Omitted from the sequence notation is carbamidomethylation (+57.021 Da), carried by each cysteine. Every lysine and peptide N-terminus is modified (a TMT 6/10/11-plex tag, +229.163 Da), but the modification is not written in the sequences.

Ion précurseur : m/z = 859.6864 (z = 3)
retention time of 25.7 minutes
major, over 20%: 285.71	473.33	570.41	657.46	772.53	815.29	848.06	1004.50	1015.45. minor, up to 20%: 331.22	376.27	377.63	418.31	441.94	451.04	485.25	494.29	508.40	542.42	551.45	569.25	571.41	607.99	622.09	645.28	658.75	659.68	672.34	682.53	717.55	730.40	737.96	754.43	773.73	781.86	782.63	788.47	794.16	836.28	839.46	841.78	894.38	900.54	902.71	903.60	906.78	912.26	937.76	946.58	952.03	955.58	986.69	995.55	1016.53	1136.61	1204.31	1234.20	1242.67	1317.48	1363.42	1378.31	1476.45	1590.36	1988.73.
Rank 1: SASS[Phospho]DT[Phospho]S[Phospho]EELNSQDSPPK
Probability correct: 25%
Could also be: SAS[Phospho]SDT[Phospho]S[Phospho]EELNSQDSPPK [20%]; SAS[Phospho]S[Phospho]DT[Phospho]SEELNSQDSPPK [15%]; SAS[Phospho]S[Phospho]DTS[Phospho]EELNSQDSPPK [15%]
Measured neutral mass: 2576.037 Da
Peak identities under the best match: 376.27 [y1]; 473.33 [y2]; 570.41 [y3]; 285.71 [y3^2]; 657.46 [y4]; 772.53 [y5]; 900.54 [y6]; 494.29 [y7^2]; 551.45 [y8^2]; 607.99 [y9^2]; 672.34 [y10^2]; 1363.42 [b9]; 1476.45 [b10]; 839.46 [b12^2]; 903.60 [b13^2]; 1004.50 [b15^2]; 754.43 [y5-H2O]; 894.38 [b13-H2O^2]; 912.26 [b14-H3PO4^2]; 952.03 [b14-H2O^2]; 955.58 [b15-H3PO4^2]; 995.55 [b15-H2O^2]; 571.41 [y3 iso1]; 773.73 [y5 iso1]

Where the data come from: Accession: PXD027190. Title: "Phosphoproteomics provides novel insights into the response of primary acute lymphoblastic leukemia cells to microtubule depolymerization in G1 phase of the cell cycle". The sample comes from Homo sapiens. The study asks which protein expression and phosphorylation changes follow microtubule depolymerization by vincristine in G1-phase primary acute lymphoblastic leukemia cells. Elutriated G1 cells were treated with vehicle or vincristine for 12 h, with or without palbociclib pretreatment to block death induction, in biological triplicate and measured by TMT-multiplexed phosphoproteomics and total proteomics. Conditions of this sample: strain: ALL-5 primary acute lymphoblastic leukemia cells; material: cells (G1 phase, elutriated); health: acute lymphoblastic leukemia; medium: Iscove's Modified Dulbecco's Medium with supplements; extract: phosphopeptide enriched (TiO2 and Fe-NTA). Protease used: trypsin. MS used: Orbitrap Fusion Lumos. Fragments were measured at unit resolution, so match them within 0.5 m/z.